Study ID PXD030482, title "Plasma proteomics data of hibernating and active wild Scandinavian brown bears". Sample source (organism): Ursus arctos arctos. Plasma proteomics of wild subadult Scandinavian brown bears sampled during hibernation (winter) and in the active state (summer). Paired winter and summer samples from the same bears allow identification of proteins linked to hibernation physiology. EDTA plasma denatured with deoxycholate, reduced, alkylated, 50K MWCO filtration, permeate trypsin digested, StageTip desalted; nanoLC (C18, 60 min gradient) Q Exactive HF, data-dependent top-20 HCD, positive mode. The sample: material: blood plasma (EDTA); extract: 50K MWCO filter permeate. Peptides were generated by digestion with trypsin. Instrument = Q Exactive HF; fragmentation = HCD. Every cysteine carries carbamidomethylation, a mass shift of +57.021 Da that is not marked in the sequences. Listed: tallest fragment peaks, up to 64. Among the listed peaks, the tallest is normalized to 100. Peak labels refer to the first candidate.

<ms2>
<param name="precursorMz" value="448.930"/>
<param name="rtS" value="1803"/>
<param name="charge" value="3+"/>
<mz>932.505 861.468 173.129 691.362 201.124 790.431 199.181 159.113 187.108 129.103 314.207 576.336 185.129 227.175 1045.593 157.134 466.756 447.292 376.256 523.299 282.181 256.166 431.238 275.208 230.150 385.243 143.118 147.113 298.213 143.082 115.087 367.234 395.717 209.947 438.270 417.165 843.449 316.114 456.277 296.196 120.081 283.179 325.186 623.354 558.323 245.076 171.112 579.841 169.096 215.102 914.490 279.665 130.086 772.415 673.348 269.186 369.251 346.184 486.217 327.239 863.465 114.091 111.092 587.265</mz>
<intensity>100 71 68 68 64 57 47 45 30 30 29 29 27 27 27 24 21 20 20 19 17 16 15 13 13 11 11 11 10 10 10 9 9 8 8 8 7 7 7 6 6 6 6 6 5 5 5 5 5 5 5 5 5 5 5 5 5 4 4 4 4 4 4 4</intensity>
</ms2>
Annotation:
int. AA-CO 115.087
y(1)-H2O 129.103
y(1)-NH3 130.086
int. AA 143.082
int. AV-CO 143.118
y(1) 147.113
int. LA-CO 157.134
a(2) 159.113
b(2)-H2O 169.096
int. AV 171.112
int. SL-CO 173.129
int. LA 185.129
b(2) 187.108
int. LL-CO 199.181
int. SL 201.124
int. VD 215.102
int. LL 227.175
int. TK 230.150
int. DE 245.076
int. LAA 256.166
y(2) 275.208
y(5)-H2O(2+) 279.665
b(3)-H2O 282.181
int. SLL-H2O 296.196
int. LLA 298.213
int. SLL 314.207
int. DEA 316.114
y(6)(2+) 346.184
int. LLAA 369.251
y(3) 376.256
int. SLLA 385.243
y(7)(2+) 395.717
int. DEAT 417.165
y(8)(2+) 431.238
y(4) 447.292
y(9)(2+) 466.756
y(10)(2+) 523.299
y(5)-H2O 558.323
y(5) 576.336
y(11)(2+) 579.841
y(12)(2+) 623.354
y(6)-H2O 673.348
y(6) 691.362
y(7)-H2O 772.415
y(7) 790.431
y(8) 861.468
y(9)-H2O 914.490
y(9) 932.505
y(10) 1045.593
Sequence: VSLLAAVDEATKK (firm)
Modified residues: none
Chemical formula: C59H105N15O20
Calculated mass: 1343.7660 Da
Intensity explained: 92%
Cleavages seen: 12 of 12
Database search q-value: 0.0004
From protein: Apolipoprotein A-I (APOA1, A0A452S0P0)
Position in protein: 250-262
Order not shown by the fragments: none